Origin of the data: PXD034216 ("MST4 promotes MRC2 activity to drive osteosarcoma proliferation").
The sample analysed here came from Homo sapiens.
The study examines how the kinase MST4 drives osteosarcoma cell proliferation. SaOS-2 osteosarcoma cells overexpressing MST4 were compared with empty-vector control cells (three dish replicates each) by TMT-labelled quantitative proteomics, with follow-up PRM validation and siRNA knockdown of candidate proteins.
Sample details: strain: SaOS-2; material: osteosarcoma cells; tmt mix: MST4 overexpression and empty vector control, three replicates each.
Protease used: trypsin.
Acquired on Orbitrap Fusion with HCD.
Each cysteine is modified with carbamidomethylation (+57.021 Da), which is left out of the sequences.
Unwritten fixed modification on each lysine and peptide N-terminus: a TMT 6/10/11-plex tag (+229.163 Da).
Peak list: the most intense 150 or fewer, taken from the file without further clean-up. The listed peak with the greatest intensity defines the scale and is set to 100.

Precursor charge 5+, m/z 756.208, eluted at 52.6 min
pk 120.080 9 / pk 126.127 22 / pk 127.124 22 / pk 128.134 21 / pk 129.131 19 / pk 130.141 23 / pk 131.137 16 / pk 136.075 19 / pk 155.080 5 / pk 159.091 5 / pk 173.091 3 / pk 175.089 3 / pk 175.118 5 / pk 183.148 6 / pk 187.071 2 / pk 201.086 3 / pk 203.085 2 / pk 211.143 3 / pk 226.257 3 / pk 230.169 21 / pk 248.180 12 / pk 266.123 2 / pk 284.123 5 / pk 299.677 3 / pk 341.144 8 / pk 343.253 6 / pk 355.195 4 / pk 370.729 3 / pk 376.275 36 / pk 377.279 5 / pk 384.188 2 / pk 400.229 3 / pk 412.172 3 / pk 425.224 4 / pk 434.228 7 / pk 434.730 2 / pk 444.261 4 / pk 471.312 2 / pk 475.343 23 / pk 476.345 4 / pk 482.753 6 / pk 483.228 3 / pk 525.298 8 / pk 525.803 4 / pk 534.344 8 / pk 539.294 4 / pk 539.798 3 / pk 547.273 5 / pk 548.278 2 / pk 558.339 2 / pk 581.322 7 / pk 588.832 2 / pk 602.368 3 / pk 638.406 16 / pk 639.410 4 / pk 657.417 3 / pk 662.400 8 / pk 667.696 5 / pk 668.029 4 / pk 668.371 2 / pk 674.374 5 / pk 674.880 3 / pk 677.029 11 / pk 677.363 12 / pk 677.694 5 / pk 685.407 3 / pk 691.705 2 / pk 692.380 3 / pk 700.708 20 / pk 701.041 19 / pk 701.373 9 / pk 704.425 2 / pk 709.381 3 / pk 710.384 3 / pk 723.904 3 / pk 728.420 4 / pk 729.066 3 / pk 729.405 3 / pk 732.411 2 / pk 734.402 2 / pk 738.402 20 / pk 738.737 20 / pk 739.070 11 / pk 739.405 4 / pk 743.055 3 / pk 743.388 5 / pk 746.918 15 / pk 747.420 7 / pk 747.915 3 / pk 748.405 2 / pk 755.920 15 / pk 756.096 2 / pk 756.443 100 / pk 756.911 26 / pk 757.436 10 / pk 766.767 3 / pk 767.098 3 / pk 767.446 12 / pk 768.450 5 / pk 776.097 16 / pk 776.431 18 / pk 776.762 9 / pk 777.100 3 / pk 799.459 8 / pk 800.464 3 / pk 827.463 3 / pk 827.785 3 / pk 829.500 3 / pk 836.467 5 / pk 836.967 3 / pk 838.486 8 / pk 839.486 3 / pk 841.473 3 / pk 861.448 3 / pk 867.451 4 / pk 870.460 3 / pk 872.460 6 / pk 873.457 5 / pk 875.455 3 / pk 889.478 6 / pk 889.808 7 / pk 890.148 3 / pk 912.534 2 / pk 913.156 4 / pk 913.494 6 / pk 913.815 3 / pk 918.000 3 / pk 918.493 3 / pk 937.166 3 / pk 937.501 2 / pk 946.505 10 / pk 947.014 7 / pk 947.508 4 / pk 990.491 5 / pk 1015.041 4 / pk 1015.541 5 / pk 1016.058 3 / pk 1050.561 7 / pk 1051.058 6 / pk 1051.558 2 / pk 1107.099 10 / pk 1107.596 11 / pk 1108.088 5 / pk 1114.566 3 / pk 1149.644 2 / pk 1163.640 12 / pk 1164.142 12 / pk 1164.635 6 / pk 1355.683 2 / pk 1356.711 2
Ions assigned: y1 at 376.275; y2 at 475.343; y3 at 638.406; y4 at 767.446; y5 at 838.486; b7 at 990.491; b8^2 at 674.374; b11^2 at 836.467; b12^2 at 918.000; b13^2 at 946.505; b14^2 at 1015.041; b14^3 at 677.029; b15^2 at 1050.561; b15^3 at 700.708; b16^2 at 1107.099; b16^3 at 738.402; b17^2 at 1163.640; b17^3 at 776.097; b20^3 at 870.460; b21^3 at 889.478; b22^3 at 913.156; internal PG at 155.080; internal AE-CO at 173.091; internal AM-CO at 175.089; internal PL-CO at 183.148; internal GE at 187.071; internal AE at 201.086; internal AM at 203.085; internal PL at 211.143; internal GHA at 266.123; internal PGE at 284.123; internal PGEG at 341.144; immonium Y at 136.075; whole tag at 230.169; reporter ion at 126.127; reporter ion at 127.124; reporter ion at 128.134; reporter ion at 129.131; reporter ion at 130.141; reporter ion at 131.137; y1 isotope at 377.279; y2 isotope at 476.345; y3 isotope at 639.410; b8^2 isotope at 674.880; b14^3 isotope at 677.363; b14^3 2nd isotope at 677.694; b15^3 isotope at 701.041; b15^3 2nd isotope at 701.373; b16^3 isotope at 738.737; b16^3 2nd isotope at 739.070; b16^3 3rd isotope at 739.405; y4 isotope at 768.450; b17^3 isotope at 776.431; b17^3 2nd isotope at 776.762; b17^3 3rd isotope at 777.100; b11^2 isotope at 836.967; y5 isotope at 839.486; b21^3 isotope at 889.808; b21^3 2nd isotope at 890.148; b22^3 isotope at 913.494; b13^2 isotope at 947.014; b13^2 2nd isotope at 947.508; b14^2 isotope at 1015.541; b15^2 isotope at 1051.058; b15^2 2nd isotope at 1051.558; b16^2 isotope at 1107.596; b17^2 isotope at 1164.142; b17^2 2nd isotope at 1164.635
Shortlist:
  TLTSQDDKPLNYGHALLPGEGAAMAEYVK: confident, 98%
Calculated mass: 3776.0063 Da
Explained intensity: 58%
Backbone bonds with an ion: 17 of 28
Source protein: NF-kappa-B-activating protein (NKAP, Q8N5F7)
Position in protein: 298-326
Species: Homo sapiens
Measured neutral mass: 3776.004 Da
Order not shown by the fragments: T1-D7, P9-N11, P18-E20, A23-M24